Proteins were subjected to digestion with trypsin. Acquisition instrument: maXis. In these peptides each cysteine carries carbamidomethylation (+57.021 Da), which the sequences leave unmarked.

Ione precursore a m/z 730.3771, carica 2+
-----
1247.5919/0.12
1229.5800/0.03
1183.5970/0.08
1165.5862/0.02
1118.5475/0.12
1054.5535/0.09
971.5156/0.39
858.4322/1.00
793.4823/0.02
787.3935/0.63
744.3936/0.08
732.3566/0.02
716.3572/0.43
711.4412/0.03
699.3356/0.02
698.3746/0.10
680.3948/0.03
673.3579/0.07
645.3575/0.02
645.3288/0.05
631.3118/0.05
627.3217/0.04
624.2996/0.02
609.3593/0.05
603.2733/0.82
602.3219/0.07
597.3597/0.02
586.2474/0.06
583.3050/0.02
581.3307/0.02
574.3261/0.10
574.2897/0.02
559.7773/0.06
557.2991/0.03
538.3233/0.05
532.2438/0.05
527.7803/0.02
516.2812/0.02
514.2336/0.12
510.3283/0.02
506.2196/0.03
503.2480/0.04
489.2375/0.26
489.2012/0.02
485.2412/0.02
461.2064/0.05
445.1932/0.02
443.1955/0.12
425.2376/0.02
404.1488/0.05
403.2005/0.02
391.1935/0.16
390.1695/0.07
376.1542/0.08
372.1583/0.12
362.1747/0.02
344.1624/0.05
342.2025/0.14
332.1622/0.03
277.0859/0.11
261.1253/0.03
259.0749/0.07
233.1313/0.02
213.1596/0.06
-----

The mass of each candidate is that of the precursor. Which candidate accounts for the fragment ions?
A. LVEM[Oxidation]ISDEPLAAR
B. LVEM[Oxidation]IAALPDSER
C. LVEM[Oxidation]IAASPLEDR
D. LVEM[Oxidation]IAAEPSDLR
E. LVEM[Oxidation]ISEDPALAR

Option B: LVEM[Oxidation]IAALPDSER. Per candidate, the matched b and y ions number 10 for A, 17 for B, 14 for C, 14 for D and 10 for E.

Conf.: 0.99
Explained peaks: 213.1596 -> b2+, 233.1313 -> int(M[Oxidation]I-CO), 259.0749 -> int(EM[Oxidation]-H2O), 261.1253 -> int(M[Oxidation]I), 277.0859 -> int(EM[Oxidation]), 332.1622 -> int(M[Oxidation]IA), 342.2025 -> b3+, 372.1583 -> int(EM[Oxidation]I-H2O), 376.1542 -> int(VEM[Oxidation]), 390.1695 -> int(EM[Oxidation]I), 391.1935 -> y3+, 403.2005 -> int(M[Oxidation]IAA), 425.2376 -> b4-CH4SO+, 461.2064 -> int(EM[Oxidation]IA), 489.2375 -> b4+, 506.2196 -> y4+, 527.7803 -> y10-CH4SO++, 538.3233 -> b5-CH4SO+, 559.7773 -> y10++, 574.3261 -> a5+, 586.2474 -> y5-NH3+, 602.3219 -> b5+, 603.2733 -> y5+, 609.3593 -> b6-CH4SO+, 624.2996 -> y11++, 673.3579 -> b6+, 680.3948 -> b7-CH4SO+, 698.3746 -> precursor-CH4SO++, 699.3356 -> y6-NH3+, 716.3572 -> y6+, 744.3936 -> b7+, 787.3935 -> y7+, 793.4823 -> b8-CH4SO+, 858.4322 -> y8+, 971.5156 -> y9+, 1054.5535 -> y10-CH4SO+, 1118.5475 -> y10+, 1183.5970 -> y11-CH4SO+, 1229.5800 -> y11-H2O+, 1247.5919 -> y11+